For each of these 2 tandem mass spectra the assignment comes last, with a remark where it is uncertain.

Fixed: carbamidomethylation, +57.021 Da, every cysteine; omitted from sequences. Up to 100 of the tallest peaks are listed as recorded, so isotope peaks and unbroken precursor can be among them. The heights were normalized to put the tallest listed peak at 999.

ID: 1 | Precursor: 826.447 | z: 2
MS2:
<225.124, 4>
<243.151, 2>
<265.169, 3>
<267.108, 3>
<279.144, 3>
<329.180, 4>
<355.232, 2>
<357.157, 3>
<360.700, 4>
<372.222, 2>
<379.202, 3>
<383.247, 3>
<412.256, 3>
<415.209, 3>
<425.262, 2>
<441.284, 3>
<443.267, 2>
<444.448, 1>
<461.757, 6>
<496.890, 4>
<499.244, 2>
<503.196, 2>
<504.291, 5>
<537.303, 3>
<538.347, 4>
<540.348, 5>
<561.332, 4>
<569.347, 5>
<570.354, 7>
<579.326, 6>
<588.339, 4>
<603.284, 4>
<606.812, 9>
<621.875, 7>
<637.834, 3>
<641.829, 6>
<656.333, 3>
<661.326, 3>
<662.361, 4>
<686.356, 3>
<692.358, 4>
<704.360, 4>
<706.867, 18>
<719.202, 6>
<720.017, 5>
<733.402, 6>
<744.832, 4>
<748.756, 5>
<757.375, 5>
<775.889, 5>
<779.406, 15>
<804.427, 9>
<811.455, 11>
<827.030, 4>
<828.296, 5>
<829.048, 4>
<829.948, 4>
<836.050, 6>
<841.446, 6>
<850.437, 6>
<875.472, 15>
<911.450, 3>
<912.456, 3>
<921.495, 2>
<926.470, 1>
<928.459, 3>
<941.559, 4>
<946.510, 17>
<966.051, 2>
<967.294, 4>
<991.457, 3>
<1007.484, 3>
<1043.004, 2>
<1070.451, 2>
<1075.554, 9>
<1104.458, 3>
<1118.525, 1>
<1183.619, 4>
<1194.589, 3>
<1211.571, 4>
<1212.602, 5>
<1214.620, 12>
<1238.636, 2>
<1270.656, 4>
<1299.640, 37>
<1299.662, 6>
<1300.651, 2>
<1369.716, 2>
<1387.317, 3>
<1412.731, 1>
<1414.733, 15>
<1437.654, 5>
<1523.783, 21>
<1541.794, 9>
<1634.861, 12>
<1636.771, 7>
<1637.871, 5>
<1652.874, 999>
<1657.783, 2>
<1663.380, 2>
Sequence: KPGVSVASDWSIHLR
ID confidence: about even
Observed mass: 1650.879 Da
Assignments: y14 1523.783, y6 811.455, b9 841.446, y11 1270.656, y10 1183.619, y4 538.347, b3-H2O 265.169, y3 425.262, y12 1369.716, y7 926.470

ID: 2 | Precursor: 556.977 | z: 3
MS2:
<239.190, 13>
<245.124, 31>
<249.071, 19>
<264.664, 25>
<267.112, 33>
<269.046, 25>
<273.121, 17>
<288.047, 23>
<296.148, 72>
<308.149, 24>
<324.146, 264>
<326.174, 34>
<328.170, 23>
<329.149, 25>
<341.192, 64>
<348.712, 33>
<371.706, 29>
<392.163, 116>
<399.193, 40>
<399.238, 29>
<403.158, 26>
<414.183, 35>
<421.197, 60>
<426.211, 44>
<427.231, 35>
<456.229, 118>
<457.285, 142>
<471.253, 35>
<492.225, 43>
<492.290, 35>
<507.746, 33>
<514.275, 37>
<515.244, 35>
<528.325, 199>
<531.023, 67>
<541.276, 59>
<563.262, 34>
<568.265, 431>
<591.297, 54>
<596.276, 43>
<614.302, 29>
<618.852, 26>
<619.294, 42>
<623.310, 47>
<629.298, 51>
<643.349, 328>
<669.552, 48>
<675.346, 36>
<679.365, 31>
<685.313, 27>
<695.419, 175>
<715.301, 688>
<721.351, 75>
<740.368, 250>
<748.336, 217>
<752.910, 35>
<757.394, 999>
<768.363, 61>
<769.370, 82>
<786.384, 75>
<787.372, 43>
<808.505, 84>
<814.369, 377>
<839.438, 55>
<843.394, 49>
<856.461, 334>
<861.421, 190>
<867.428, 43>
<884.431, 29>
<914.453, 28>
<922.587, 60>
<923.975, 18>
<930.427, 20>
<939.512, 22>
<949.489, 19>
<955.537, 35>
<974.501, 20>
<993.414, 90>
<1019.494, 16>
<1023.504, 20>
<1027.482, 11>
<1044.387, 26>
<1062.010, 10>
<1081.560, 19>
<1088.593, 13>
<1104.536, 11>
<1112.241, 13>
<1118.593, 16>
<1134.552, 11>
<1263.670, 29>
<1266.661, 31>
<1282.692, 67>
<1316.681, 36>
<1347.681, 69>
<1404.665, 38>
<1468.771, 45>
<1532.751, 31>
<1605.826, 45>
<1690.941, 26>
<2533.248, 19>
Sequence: RNGQYELIIQLHGK
ID confidence: highly likely
Modified residues: none
Protein's organism: Mus musculus
Observed mass: 1667.909 Da
Assignments: b6 748.336, b7 861.421, y6 695.419, b4 456.229, y7 808.505, y3 341.192, a5 591.297, b5 619.294, b13-H2O^2 752.910, b3 328.170, b8 974.501

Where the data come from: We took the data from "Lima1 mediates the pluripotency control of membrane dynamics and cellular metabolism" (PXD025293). The biological source of the sample is Mus musculus. Sample details: treatment: proximity-dependent biotinylation of Lima1 interactors; extract: anti-biotin antibody enrichment of biotinylated peptides. Digested with trypsin. These spectra were measured on timsTOF Pro. Where isotope peaks gave a fragment's charge, it was converted to its singly charged m/z.